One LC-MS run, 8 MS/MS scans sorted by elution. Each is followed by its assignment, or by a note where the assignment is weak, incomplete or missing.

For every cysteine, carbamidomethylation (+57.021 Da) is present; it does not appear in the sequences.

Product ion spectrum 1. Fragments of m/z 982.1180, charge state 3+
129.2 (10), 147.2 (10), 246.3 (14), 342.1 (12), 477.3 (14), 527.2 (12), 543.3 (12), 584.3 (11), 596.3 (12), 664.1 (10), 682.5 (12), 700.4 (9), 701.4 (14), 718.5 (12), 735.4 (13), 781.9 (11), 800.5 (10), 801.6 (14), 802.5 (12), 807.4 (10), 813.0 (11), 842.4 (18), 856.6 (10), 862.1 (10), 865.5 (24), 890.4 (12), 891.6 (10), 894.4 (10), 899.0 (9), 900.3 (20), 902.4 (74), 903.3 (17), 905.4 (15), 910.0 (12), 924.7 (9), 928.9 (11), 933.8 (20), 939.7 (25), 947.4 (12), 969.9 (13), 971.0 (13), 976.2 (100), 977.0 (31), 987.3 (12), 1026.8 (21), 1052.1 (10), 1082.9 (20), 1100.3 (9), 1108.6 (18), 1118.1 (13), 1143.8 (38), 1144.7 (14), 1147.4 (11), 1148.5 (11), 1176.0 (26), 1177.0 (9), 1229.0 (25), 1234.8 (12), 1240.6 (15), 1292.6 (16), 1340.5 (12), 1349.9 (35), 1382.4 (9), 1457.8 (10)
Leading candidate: ETEQGLANQGWKDSHDSIFHADGAMAK picked at isotope +1
Estimated probability: 0.98
PTMs: none; Monoisotopic mass: 2942.3253 Da; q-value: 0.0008; Order not fixed by the main ion series: E1-E3, G5-L6, A7-Q9, G10-W11, H15-D16, S17-I18, F19-D22, G23-A26
Fragment ions:
976.2	precursor-H2O+++
1143.8	y21++
1229.0	y23++
865.5	y16++
1292.6	y24++
801.6	y15++
701.4	a7 or y19+++
477.3	y5
987.3	y18++
527.2	b5-H2O
342.1	b3-H2O
947.4	y9
1147.4	y11
147.2	y1
800.5	y8 or y22+++
1457.8	b13
129.2	y1-H2O
899.0	b16++
700.4	y13++

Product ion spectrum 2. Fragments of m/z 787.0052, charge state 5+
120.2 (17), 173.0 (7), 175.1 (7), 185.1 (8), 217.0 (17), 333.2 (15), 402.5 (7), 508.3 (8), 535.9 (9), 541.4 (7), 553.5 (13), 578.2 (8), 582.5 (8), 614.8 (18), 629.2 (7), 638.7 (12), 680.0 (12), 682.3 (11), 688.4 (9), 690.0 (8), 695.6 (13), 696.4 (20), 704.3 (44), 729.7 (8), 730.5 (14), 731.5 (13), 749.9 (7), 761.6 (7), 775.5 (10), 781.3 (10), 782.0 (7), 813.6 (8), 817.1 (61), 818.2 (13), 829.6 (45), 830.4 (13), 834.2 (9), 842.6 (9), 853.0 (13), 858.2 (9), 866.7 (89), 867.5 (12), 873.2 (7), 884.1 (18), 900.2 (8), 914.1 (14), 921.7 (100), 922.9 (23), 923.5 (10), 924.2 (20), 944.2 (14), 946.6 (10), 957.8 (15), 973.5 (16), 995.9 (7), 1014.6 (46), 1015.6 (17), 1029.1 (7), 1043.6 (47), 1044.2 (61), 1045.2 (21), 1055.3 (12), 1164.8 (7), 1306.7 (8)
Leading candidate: SNDRDSQVAPHVTPQVIPFPSPTTPQVAFQRDELR picked at isotope +1
Estimated probability: 0.90
PTMs: none; Monoisotopic mass: 3928.9820 Da; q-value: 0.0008; Species: Methylorubrum extorquens; Order not fixed by the main ion series: S1-Q7, V8-A9, H11-V12, P14-Q15, P18-F19, P22-T23, P25-Q30, R31-L34
Fragment ions:
921.7	y16++
866.7	b16++
817.1	b15++
1043.6	y18++ or y28+++
829.6	y14++
704.3	b13++
696.4	y18+++
120.2	F immonium
973.5	b9
730.5	y12++
914.1	b17-H2O++
680.0	y11++
688.4	y5
535.9	b10++
858.2	b24+++
185.1	b2-NH3
729.7	b20+++
1306.7	b12
402.5	b7++
873.2	y15++
175.1	y1

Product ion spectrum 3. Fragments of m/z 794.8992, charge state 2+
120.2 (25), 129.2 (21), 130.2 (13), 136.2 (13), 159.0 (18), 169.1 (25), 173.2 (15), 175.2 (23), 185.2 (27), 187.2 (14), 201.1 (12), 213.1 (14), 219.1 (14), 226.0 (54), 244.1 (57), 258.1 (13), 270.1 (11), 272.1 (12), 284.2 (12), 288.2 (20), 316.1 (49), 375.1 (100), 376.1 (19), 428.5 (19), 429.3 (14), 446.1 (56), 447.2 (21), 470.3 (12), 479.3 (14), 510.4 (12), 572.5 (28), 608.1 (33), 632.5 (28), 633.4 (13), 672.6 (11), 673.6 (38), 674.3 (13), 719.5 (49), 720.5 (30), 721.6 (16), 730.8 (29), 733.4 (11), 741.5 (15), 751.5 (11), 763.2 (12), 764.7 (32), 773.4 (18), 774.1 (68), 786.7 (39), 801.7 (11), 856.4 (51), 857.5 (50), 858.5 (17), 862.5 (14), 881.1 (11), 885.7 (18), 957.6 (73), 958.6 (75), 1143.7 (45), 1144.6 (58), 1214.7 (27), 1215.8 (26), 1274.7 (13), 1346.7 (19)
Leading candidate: [Carbamyl]-SIMAWTHSGSTVLR
Estimated probability: 0.85
Could also be: another sequence or form (0.15)
PTMs: carbamylation on the N-terminus; Monoisotopic mass: 1587.7828 Da; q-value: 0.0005; Species: Methylorubrum extorquens; Order not fixed by the main ion series: S1-I2, S8-V12
Fragment ions:
375.1	b3
957.6	y9
244.1	b2
446.1	b4
226.0	b2-H2O
856.4	y8
719.5	y7
1143.7	y10
673.6	y12++
608.1	y11++
720.5	y7 M+1
572.5	y10++
632.5	y6 or b5
1214.7	y11
1215.8	y11 M+1
175.2	y1
447.2	b4 M+1
288.2	y2
376.1	b3 M+1
159.0	W immonium
479.3	y9++ or b8++
733.4	b6
270.1	y2-H2O

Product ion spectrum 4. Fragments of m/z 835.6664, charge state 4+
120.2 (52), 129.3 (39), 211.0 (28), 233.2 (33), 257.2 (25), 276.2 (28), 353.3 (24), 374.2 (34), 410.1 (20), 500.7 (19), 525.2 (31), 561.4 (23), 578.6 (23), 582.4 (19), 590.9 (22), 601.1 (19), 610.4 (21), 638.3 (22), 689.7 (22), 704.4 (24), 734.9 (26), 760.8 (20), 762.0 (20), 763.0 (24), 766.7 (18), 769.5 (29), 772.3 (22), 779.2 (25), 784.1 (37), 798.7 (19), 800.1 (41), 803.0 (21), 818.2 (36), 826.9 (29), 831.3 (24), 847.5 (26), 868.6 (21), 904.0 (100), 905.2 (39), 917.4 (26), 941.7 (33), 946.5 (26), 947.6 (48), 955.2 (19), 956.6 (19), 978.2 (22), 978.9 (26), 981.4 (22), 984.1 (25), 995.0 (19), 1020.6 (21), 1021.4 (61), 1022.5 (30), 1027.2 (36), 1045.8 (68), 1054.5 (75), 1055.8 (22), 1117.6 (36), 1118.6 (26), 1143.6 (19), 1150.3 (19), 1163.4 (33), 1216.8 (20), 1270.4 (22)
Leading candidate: LFQQLGLMTAKPVLYVCNVDEGDADKGNDK picked at isotope +1
Estimated probability: 0.99
PTMs: only the fixed ones; Monoisotopic mass: 3337.6323 Da; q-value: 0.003; Species: Methylorubrum extorquens; Order not fixed by the main ion series: L1-F2, G6-L7, M8-K11, P12-V13, L14-Y15, V16-V19, D20-D23, A24-D25, K26-K30
Fragment ions:
904.0	y25+++
1054.5	y19++
120.2	F immonium
1027.2	y28+++
818.2	y15++
374.2	y7++
941.7	y26+++
233.2	a2
1163.4	y11
561.4	y5
1270.4	y23++
638.3	y17+++
956.6	y17++
582.4	y11++

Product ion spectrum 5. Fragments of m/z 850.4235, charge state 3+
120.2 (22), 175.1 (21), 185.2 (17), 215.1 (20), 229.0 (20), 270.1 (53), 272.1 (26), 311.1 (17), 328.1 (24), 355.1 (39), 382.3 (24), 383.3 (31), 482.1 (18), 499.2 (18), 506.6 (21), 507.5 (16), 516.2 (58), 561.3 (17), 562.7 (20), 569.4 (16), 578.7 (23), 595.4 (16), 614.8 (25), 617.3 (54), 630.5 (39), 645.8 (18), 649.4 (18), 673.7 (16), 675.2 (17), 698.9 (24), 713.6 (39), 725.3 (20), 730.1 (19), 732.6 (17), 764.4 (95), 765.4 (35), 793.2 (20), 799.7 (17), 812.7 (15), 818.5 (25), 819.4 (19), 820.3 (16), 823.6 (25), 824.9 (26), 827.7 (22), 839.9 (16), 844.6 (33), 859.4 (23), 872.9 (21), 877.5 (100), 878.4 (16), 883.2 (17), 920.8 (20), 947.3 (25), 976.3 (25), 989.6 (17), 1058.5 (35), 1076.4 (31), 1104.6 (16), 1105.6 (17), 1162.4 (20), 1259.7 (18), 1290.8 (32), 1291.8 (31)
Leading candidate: LTGFTER[Deamidated]DAIGQPGDILFTPEDR
Estimated probability: 0.45
Could also be: LTGFTERDAIGQ[Deamidated]PGDILFTPEDR (0.40)
The peaks do not settle the modification site.
Species: Methylorubrum extorquens
Fragment ions for the leading candidate:
877.5	y7
764.4	y6
516.2	y4
617.3	y5
630.5	y11++
765.4	y6 M+1
844.6	precursor-H2O+++
1290.8	b12
1291.8	b12 M+1
272.1	b3
120.2	F immonium
175.1	y1
215.1	b2
645.8	b12++
649.4	b6
1259.7	y11
499.2	y4-NH3
1105.6	y9 or b10
878.4	y7 M+1

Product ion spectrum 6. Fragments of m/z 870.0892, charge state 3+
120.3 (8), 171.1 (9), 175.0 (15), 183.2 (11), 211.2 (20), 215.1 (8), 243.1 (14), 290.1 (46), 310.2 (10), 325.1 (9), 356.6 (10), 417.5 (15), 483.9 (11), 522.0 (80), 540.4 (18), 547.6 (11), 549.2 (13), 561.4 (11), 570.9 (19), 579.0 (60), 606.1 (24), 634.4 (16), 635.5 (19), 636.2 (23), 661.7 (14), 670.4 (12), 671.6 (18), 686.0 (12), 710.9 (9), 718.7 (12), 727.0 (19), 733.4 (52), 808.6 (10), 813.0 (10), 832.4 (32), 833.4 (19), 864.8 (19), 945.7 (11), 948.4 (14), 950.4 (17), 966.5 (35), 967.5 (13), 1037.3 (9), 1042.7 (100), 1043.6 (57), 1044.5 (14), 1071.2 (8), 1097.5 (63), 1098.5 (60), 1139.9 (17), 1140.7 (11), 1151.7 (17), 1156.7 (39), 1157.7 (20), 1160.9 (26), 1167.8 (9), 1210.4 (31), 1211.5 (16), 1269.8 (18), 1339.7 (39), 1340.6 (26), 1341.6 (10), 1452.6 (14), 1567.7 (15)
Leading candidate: [Carbamyl]-AFRDCDGTMLEINPLVVTKDDR
Estimated probability: 0.50
Could also be: another sequence or form (0.50)
Fragment ions:
1042.7	y9
522.0	y9++
1097.5	b9
579.0	y10++
1043.6	y9 M+1
733.4	y6
290.1	y2
1339.7	b11
1156.7	y10
966.5	b8
1340.6	b11 M+1
606.1	b10++
1157.7	y10 M+1
635.5	y11++
727.0	b12++
1269.8	y11
634.4	y5
948.4	b8-H2O
1452.6	b12
967.5	b8 M+1
670.4	b11++
945.7	y8
483.9	b8++
813.0	y14-H2O++

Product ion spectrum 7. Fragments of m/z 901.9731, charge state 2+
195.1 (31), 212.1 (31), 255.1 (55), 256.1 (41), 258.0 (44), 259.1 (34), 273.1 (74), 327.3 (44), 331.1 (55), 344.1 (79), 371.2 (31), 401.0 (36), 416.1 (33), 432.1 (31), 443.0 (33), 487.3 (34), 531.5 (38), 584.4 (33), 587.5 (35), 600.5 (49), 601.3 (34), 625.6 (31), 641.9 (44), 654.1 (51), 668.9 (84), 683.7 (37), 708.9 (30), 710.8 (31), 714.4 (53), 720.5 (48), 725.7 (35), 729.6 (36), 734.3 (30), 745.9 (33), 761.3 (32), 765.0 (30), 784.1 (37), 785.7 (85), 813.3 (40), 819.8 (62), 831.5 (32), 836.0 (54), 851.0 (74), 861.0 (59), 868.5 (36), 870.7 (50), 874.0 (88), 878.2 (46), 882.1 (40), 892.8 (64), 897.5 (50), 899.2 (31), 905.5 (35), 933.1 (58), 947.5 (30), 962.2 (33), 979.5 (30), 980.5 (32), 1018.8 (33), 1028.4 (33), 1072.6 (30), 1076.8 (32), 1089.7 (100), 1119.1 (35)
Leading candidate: [Carbamyl]-ASAAEQLAANLNFGAIAK
Estimated probability: 0.35
Could also be: another sequence or form (0.65)
Fragment ions:
1089.7	y11
344.1	b4
273.1	b3
892.8	precursor-H2O++
331.1	y3
714.4	b7
720.5	y7
1018.8	y10
947.5	y9

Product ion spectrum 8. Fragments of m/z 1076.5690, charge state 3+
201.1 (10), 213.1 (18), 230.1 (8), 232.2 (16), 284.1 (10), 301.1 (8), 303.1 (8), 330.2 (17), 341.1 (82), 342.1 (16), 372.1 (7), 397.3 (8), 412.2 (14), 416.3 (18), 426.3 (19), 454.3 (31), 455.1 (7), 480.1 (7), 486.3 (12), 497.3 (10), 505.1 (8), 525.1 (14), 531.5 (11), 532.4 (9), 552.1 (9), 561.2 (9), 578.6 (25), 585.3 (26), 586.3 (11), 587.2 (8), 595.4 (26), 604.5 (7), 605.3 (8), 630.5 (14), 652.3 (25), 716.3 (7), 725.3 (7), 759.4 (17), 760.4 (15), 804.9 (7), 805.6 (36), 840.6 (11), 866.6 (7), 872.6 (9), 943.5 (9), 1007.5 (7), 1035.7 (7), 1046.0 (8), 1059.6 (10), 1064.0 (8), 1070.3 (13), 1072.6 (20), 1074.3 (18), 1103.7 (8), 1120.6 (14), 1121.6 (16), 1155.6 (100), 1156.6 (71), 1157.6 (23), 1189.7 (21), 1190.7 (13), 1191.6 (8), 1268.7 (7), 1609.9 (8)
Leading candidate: [Carbamyl]-GGTLNVALHTLSLEVAPDQIPDAIEVDLAGR
Estimated probability: 0.85
Could also be: another sequence or form (0.15)
PTMs: carbamylation on the N-terminus; Monoisotopic mass: 3226.6834 Da; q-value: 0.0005; Species: Methylorubrum extorquens; Order not fixed by the main ion series: G1-L4, A7-T10, L13-E14, P17-Q19, P21-D22, V26-D27, G30-R31
Fragment ions:
1155.6	y11
1156.6	y11 M+1
585.3	b6
578.6	y11++
1189.7	b12-H2O
416.3	y4
759.4	y7
232.2	y2
1120.6	b11
630.5	y6
1190.7	b12-H2O M+1
486.3	b5
586.3	b6 M+1
840.6	y16++
943.5	y9
872.6	y8
303.1	y3
1103.7	b11-NH3
372.1	b4
604.5	b12++
725.3	b14++
1268.7	y12
804.9	y15++
1007.5	b10

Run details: Source organism: Methylorubrum extorquens PA1. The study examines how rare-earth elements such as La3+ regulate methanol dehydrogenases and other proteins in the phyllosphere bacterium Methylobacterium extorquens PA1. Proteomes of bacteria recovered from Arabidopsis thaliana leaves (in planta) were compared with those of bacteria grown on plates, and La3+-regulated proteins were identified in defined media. Experimental condition: strain: PA1; material: bacterial cells. Enzyme used for proteolysis: trypsin. MS2 spectra: HCD, acquired on Orbitrap Fusion. The fragment scans are low resolution (about ±0.5 m/z).